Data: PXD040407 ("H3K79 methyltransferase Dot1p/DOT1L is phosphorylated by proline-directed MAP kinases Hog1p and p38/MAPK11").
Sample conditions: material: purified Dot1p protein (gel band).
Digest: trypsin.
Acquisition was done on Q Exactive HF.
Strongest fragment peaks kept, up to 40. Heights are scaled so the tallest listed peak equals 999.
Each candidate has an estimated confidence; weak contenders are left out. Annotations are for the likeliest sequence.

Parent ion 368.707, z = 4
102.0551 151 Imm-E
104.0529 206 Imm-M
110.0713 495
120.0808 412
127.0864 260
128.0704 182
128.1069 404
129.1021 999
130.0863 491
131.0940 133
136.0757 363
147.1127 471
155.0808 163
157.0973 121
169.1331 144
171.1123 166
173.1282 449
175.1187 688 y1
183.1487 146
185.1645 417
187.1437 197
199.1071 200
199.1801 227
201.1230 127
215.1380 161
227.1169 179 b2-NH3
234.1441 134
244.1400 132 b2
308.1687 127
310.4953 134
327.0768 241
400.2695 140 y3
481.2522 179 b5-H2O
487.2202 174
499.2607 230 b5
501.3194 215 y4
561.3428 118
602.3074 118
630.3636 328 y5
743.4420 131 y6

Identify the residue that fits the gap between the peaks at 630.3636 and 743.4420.
They sit 113.0784 apart, and that matches leucine or isoleucine (L/I) (residue mass 113.0841).

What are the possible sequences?
SRPASMVIETPKR (confidence 99%)

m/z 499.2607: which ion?
m/z 499.2607 is due to b5, that is, the first 5 residues (SRPAS), charge 1+.